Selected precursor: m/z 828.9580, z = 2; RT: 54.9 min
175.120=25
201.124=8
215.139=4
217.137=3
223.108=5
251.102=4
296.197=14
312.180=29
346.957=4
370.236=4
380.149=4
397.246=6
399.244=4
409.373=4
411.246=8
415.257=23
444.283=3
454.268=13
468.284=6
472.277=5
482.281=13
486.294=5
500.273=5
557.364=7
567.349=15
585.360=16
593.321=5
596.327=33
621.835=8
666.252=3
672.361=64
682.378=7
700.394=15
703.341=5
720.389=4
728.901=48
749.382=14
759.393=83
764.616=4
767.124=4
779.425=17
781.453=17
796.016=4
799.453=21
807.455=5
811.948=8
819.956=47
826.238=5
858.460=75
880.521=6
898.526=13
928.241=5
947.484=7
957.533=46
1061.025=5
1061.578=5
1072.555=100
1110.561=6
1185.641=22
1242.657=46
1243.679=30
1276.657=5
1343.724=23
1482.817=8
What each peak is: 175.120: y1 | 201.124: b2 | 215.139: int. TL | 296.197: b3-H2O | 312.180: y2 | 397.246: b4-H2O | 411.246: y3 | 415.257: b4 | 444.283: a5 | 454.268: b5-H2O | 472.277: b5 | 482.281: y4 | 557.364: a6 | 567.349: b6-H2O | 585.360: b6 | 593.321: y10++ | 596.327: y5 | 621.835: y11++ | 672.361: y12++ | 682.378: b7-H2O | 700.394: b7 | 720.389: y13-NH3++ | 728.901: y13++ | 759.393: y6 | 779.425: y14++ | 781.453: b8-H2O | 799.453: b8 | 819.956: parent-H2O++ | 858.460: y7 | 880.521: b9-H2O | 898.526: b9 | 957.533: y8 | 1061.578: b10 | 1072.555: y9 | 1185.641: y10 | 1242.657: y11 | 1343.724: y12 | 1482.817: b14
Candidate peptides: {"VTLTGLDVVYNAVHR": "99%"}
Modifications: none
Elemental formula: C74H121N21O22
Mass error: +1.2 ppm
Explained intensity: 85%
Source protein: Trafficking protein particle complex subunit 11 (TRAPPC11, Q7Z392)
Measured neutral mass: 1655.901 Da
Order not fixed by the main ion series: none

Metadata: The sample is from Homo sapiens. Dissociation method: HCD.